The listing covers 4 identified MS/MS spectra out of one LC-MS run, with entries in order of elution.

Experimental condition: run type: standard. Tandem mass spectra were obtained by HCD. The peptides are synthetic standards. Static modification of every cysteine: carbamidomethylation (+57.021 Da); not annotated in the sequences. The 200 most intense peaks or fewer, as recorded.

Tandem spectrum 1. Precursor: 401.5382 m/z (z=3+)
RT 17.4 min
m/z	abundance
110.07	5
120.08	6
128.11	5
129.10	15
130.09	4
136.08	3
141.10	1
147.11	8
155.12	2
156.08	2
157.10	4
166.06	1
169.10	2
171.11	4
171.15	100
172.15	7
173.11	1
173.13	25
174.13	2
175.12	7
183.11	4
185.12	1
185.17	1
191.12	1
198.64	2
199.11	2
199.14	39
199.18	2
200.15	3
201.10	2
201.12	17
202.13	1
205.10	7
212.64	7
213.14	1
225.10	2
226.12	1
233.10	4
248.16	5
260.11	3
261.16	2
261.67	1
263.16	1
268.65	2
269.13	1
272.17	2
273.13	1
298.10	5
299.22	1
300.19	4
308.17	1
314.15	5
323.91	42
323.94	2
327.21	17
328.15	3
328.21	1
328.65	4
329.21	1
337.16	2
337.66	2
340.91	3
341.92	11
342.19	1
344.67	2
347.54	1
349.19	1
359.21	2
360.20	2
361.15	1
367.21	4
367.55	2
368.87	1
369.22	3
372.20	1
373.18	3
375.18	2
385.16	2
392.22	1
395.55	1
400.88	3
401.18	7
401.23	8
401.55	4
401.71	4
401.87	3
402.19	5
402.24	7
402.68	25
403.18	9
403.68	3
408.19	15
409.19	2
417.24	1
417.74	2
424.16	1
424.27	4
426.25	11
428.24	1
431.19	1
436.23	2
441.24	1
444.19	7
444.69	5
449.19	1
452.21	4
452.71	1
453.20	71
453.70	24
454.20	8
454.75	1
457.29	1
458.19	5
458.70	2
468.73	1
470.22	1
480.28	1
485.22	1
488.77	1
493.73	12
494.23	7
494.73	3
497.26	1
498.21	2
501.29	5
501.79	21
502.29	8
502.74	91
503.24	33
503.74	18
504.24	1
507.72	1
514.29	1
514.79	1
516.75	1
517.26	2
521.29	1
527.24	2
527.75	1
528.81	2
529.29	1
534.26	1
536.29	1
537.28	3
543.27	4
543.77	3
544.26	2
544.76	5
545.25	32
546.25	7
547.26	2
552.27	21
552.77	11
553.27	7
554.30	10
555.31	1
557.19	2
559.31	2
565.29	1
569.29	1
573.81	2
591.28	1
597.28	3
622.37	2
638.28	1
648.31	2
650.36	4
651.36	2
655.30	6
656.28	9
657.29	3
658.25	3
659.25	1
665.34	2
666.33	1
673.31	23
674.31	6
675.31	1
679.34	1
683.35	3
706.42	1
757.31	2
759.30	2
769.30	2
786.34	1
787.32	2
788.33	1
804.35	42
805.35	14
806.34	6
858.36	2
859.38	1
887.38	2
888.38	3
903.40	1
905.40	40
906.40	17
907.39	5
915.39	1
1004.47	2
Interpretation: VVVTMQHCTK
Match probability: 99%
Not ruled out: none
Molecular formula: C50H87N15O15S2
Intensity explained: 66%
Bonds covered: 9 of 9
Identified fragments:
m/z 110.07: immonium H
m/z 129.10: y1-H2O
m/z 130.09: y1-NH3
m/z 147.11: y1
m/z 171.15: a2
m/z 172.15: a2 isotope
m/z 173.13: int VT-CO
m/z 174.13: int VT-CO isotope
m/z 183.11: int VT-H2O
m/z 199.14: b2
m/z 200.15: b2 isotope
m/z 201.12: int VT
m/z 202.13: int VT isotope
m/z 205.10: int TM-CO
m/z 233.10: int TM
m/z 248.16: y2
m/z 260.11: int MQ
m/z 273.13: y4²⁺
m/z 298.10: int HC
m/z 300.19: int VVT
m/z 328.15: y5-H2O²⁺
m/z 328.65: y5-NH3²⁺
m/z 337.16: y5²⁺
m/z 337.66: y5²⁺ isotope
m/z 361.15: int TMQ
m/z 408.19: y3
m/z 409.19: y3 isotope
m/z 444.19: y7-H2O²⁺
m/z 444.69: y7-H2O²⁺ isotope
m/z 453.20: y7²⁺
m/z 453.70: y7²⁺ isotope
m/z 454.20: y7²⁺ 2nd isotope
m/z 493.73: y8-H2O²⁺
m/z 494.23: y8-H2O²⁺ isotope
m/z 494.73: y8-H2O²⁺ 2nd isotope
m/z 498.21: int TMQH
m/z 502.74: y8²⁺
m/z 503.24: y8²⁺ isotope
m/z 503.74: y8²⁺ 2nd isotope
m/z 504.24: y8²⁺ 3rd isotope
m/z 527.24: y4-H2O
m/z 543.27: y9-H2O²⁺
m/z 543.77: y9-H2O²⁺ isotope
m/z 545.25: y4
m/z 546.25: y4 isotope
m/z 547.26: y4 2nd isotope
m/z 552.27: y9²⁺
m/z 552.77: y9²⁺ isotope
m/z 553.27: y9²⁺ 2nd isotope
m/z 557.19: int MQHC
m/z 655.30: y5-H2O
m/z 656.28: y5-NH3
m/z 657.29: y5-NH3 isotope
m/z 673.31: y5
m/z 674.31: y5 isotope
m/z 675.31: y5 2nd isotope
m/z 786.34: y6-H2O
m/z 787.32: y6-NH3
m/z 804.35: y6
m/z 805.35: y6 isotope
m/z 887.38: y7-H2O
m/z 888.38: y7-NH3
m/z 905.40: y7
m/z 906.40: y7 isotope
m/z 1004.47: y8

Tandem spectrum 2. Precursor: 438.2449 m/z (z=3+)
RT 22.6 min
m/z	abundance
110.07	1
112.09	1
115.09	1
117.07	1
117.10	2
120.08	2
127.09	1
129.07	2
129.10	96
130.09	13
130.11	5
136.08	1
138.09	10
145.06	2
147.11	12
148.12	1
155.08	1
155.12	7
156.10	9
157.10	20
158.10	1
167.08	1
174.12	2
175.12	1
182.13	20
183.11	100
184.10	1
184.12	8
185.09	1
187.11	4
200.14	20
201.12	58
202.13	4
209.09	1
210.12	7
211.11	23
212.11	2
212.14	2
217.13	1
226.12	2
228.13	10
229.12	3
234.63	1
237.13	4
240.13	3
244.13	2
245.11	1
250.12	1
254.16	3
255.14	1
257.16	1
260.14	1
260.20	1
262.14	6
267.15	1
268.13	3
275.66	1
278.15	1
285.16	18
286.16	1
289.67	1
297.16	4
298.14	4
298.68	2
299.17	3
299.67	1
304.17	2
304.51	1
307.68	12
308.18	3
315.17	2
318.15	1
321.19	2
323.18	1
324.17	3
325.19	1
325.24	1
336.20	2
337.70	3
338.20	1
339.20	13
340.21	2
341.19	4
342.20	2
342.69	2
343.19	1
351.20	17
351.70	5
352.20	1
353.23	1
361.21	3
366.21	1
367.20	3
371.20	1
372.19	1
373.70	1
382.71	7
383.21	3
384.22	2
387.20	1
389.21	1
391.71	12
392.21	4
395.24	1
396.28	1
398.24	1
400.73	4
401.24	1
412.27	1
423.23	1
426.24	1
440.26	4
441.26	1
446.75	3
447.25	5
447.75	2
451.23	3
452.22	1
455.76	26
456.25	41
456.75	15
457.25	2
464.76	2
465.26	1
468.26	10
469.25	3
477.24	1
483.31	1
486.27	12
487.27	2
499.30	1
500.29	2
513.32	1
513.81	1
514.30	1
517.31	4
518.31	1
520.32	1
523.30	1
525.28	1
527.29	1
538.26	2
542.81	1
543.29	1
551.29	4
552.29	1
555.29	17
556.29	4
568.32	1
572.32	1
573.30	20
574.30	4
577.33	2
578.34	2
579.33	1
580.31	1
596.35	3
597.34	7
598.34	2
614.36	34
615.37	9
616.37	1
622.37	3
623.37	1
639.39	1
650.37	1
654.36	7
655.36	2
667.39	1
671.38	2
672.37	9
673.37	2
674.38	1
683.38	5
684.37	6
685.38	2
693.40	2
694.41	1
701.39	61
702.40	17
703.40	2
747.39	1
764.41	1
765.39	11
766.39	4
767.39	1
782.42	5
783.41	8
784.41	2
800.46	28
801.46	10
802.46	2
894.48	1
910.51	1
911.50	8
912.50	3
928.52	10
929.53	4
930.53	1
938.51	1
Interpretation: EVGVQVSPRVDK
Match probability: 99%
Not ruled out: none
Molecular formula: C56H97N17O19
Intensity explained: 61%
Bonds covered: 10 of 11
Identified fragments:
m/z 112.09: immonium R-NH3
m/z 129.10: y1-H2O
m/z 130.09: y1-NH3
m/z 130.11: y1-H2O isotope
m/z 147.11: y1
m/z 148.12: y1 isotope
m/z 157.10: int VG
m/z 158.10: int VG isotope
m/z 167.08: int SP-H2O
m/z 185.09: int SP
m/z 187.11: int VS
m/z 200.14: int VQ-CO
m/z 201.12: a2
m/z 202.13: a2 isotope
m/z 211.11: b2-H2O
m/z 212.11: b2-H2O isotope
m/z 228.13: int VQ
m/z 229.12: b2
m/z 244.13: y2-H2O
m/z 245.11: y2-NH3
m/z 254.16: int PR
m/z 262.14: y2
m/z 268.13: b3-H2O
m/z 285.16: int GVQ
m/z 286.16: int GVQ isotope
m/z 297.16: int QVS-H2O
m/z 298.68: y5-H2O²⁺
m/z 299.17: y5-NH3²⁺
m/z 299.67: y5-NH3²⁺ isotope
m/z 307.68: y5²⁺
m/z 315.17: int QVS
m/z 323.18: int SPR-H2O
m/z 341.19: int SPR
m/z 342.20: int SPR isotope
m/z 342.69: y6-NH3²⁺
m/z 343.19: y6-NH3²⁺ isotope
m/z 351.20: y6²⁺
m/z 351.70: y6²⁺ isotope
m/z 352.20: y6²⁺ 2nd isotope
m/z 353.23: int PRV
m/z 361.21: y3
m/z 367.20: b4-H2O
m/z 384.22: int VGVQ
m/z 400.73: y7²⁺
m/z 401.24: y7²⁺ isotope
m/z 440.26: int VSPR
m/z 455.76: y8-H2O²⁺
m/z 456.25: y8-NH3²⁺
m/z 456.75: y8-NH3²⁺ isotope
m/z 464.76: y8²⁺
m/z 465.26: y8²⁺ isotope
m/z 468.26: int PRVD
m/z 499.30: y4-H2O
m/z 500.29: y4-NH3
m/z 514.30: y9²⁺
m/z 517.31: y4
m/z 518.31: y4 isotope
m/z 542.81: y10²⁺
m/z 596.35: y5-H2O
m/z 597.34: y5-NH3
m/z 598.34: y5-NH3 isotope
m/z 614.36: y5
m/z 615.37: y5 isotope
m/z 616.37: y5 2nd isotope
m/z 683.38: y6-H2O
m/z 684.37: y6-NH3
m/z 685.38: y6-NH3 isotope
m/z 701.39: y6
m/z 702.40: y6 isotope
m/z 703.40: y6 2nd isotope
m/z 800.46: y7
m/z 801.46: y7 isotope
m/z 802.46: y7 2nd isotope
m/z 910.51: y8-H2O
m/z 911.50: y8-NH3
m/z 912.50: y8-NH3 isotope
m/z 928.52: y8
m/z 929.53: y8 isotope
m/z 930.53: y8 2nd isotope

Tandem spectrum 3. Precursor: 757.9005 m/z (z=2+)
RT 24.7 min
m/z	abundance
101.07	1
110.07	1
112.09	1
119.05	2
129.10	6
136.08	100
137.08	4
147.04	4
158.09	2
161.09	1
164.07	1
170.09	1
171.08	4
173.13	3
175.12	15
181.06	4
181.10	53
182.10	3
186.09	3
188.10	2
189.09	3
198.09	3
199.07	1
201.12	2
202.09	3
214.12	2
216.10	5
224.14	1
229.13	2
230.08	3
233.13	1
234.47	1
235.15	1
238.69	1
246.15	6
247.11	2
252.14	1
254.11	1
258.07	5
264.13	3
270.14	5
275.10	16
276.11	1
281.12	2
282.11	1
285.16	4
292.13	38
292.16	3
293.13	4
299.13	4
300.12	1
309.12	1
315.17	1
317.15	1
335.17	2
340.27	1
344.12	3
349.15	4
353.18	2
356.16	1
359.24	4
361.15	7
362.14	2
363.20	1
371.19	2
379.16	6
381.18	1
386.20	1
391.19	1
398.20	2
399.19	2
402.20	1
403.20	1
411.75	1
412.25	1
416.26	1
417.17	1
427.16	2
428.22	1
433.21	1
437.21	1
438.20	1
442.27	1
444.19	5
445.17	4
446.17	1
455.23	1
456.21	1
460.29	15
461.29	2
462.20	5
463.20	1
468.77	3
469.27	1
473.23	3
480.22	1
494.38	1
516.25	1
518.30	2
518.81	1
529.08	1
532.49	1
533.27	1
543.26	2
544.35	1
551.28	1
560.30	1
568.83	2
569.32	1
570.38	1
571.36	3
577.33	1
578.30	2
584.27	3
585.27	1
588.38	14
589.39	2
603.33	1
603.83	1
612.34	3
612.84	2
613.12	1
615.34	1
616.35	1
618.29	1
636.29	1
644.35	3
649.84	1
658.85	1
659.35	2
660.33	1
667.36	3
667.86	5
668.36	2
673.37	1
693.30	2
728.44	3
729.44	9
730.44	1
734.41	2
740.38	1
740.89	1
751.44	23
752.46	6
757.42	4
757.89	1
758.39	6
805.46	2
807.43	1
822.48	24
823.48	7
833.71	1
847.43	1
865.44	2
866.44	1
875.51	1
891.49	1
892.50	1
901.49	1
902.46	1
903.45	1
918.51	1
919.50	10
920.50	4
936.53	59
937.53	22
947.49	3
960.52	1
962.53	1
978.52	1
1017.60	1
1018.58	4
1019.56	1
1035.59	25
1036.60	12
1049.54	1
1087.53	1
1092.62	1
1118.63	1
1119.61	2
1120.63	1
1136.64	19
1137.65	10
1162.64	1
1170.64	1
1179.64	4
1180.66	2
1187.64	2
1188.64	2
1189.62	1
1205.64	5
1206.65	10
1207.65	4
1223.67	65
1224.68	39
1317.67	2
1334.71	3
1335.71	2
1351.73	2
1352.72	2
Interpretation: YQSTVNAYKTIAR
Match probability: 99%
Not ruled out: none
Molecular formula: C67H107N19O21
Intensity explained: 71%
Bonds covered: 12 of 12
Identified fragments:
m/z 101.07: immonium Q
m/z 112.09: immonium R-NH3
m/z 136.08: immonium Y
m/z 137.08: immonium Y isotope
m/z 158.09: y1-NH3
m/z 161.09: int ST-CO
m/z 171.08: int ST-H2O
m/z 173.13: int TV-CO
m/z 175.12: y1
m/z 186.09: int NA
m/z 188.10: int QS-CO
m/z 189.09: int ST
m/z 198.09: int QS-H2O
m/z 201.12: int TV
m/z 214.12: int VN
m/z 216.10: int QS
m/z 229.13: y2-NH3
m/z 246.15: y2
m/z 264.13: a2
m/z 275.10: b2-NH3
m/z 276.11: b2-NH3 isotope
m/z 285.16: int VNA
m/z 292.13: b2
m/z 292.16: int YK
m/z 293.13: b2 isotope
m/z 299.13: int QST-H2O
m/z 315.17: int TVN
m/z 317.15: int QST
m/z 349.15: int NAY
m/z 359.24: y3
m/z 361.15: b3-H2O
m/z 362.14: b3-NH3
m/z 363.20: int AYK
m/z 379.16: b3
m/z 386.20: int TVNA
m/z 411.75: y7²⁺
m/z 412.25: y7²⁺ isotope
m/z 442.27: y4-H2O
m/z 460.29: y4
m/z 461.29: y4 isotope
m/z 462.20: b4-H2O
m/z 468.77: y8²⁺
m/z 469.27: y8²⁺ isotope
m/z 518.30: y9²⁺
m/z 518.81: y9²⁺ isotope
m/z 568.83: y10²⁺
m/z 569.32: y10²⁺ isotope
m/z 571.36: y5-NH3
m/z 588.38: y5
m/z 589.39: y5 isotope
m/z 603.83: y11-NH3²⁺
m/z 612.34: y11²⁺
m/z 612.84: y11²⁺ isotope
m/z 667.36: y12-H2O²⁺
m/z 667.86: y12-NH3²⁺
m/z 668.36: y12-NH3²⁺ isotope
m/z 734.41: y6-NH3
m/z 751.44: y6
m/z 822.48: y7
m/z 823.48: y7 isotope
m/z 918.51: y8-H2O
m/z 919.50: y8-NH3
m/z 920.50: y8-NH3 isotope
m/z 936.53: y8
m/z 937.53: y8 isotope
m/z 1035.59: y9
m/z 1036.60: y9 isotope
m/z 1118.63: y10-H2O
m/z 1119.61: y10-NH3
m/z 1136.64: y10
m/z 1137.65: y10 isotope
m/z 1206.65: y11-NH3
m/z 1207.65: y11-NH3 isotope
m/z 1223.67: y11
m/z 1224.68: y11 isotope
m/z 1334.71: y12-NH3
m/z 1335.71: y12-NH3 isotope
m/z 1351.73: y12
m/z 1352.72: y12 isotope

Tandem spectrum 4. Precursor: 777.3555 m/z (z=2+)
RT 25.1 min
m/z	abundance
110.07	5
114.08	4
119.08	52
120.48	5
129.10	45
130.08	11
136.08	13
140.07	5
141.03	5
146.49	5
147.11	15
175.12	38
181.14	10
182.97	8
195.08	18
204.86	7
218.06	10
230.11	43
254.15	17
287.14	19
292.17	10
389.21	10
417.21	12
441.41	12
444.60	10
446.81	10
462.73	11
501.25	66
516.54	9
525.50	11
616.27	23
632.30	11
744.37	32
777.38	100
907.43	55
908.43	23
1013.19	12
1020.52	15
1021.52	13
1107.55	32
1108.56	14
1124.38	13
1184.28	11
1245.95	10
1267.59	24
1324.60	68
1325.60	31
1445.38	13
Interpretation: TQGCSIYKDYYR
Match probability: 99%
Not ruled out: none
Molecular formula: C68H100N18O22S
Intensity explained: 53%
Bonds covered: 9 of 11
Identified fragments:
m/z 136.08: immonium Y
m/z 175.12: y1
m/z 218.06: int GC
m/z 230.11: b2
m/z 287.14: b3
m/z 292.17: int YK
m/z 501.25: y3
m/z 616.27: y4
m/z 744.37: y5
m/z 907.43: y6
m/z 908.43: y6 isotope
m/z 1020.52: y7
m/z 1021.52: y7 isotope
m/z 1107.55: y8
m/z 1108.56: y8 isotope
m/z 1267.59: y9
m/z 1324.60: y10
m/z 1325.60: y10 isotope